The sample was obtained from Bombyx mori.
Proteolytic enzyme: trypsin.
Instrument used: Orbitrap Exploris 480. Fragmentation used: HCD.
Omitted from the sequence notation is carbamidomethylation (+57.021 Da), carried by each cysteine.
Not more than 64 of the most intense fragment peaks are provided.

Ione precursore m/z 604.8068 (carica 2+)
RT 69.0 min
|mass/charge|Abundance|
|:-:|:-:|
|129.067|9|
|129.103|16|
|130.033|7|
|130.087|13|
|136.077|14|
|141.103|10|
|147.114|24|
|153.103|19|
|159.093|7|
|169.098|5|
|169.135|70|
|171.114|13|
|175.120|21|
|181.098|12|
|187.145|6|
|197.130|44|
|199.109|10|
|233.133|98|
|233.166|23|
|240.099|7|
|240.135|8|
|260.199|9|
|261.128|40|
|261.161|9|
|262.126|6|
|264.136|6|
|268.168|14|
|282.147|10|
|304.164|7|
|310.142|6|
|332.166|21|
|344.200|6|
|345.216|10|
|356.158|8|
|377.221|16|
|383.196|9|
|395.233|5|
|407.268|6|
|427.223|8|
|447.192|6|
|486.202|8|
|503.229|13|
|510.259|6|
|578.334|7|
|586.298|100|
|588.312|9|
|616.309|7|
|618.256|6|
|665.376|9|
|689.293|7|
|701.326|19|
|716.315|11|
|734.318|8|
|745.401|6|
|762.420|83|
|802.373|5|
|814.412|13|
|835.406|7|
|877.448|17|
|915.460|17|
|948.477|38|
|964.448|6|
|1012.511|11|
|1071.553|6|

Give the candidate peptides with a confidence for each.
M[+15.9949]LADPSGNFIK
Probability: 99%

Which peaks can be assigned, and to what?
233.133 [a2]; 762.420 [y7]; 197.130 [b2-64]; 261.128 [b2]; 948.477 [y9]; 147.114 [y1]; 332.166 [b3]; 877.448 [y8]; 129.103 [y1-18]; 268.168 [b3-64]; 503.229 [int PSGNF]; 130.087 [y1-17]; 260.199 [y2]; 383.196 [b4-64]; 356.158 [int PSGN]; 578.334 [y5]; 616.309 [int PSGNFI]; 407.268 [y3]; 447.192 [b4]; 745.401 [y7-17]

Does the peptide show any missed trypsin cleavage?
It has none.

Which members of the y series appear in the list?
y1, y2, y3, y5, y7, y8 and y9.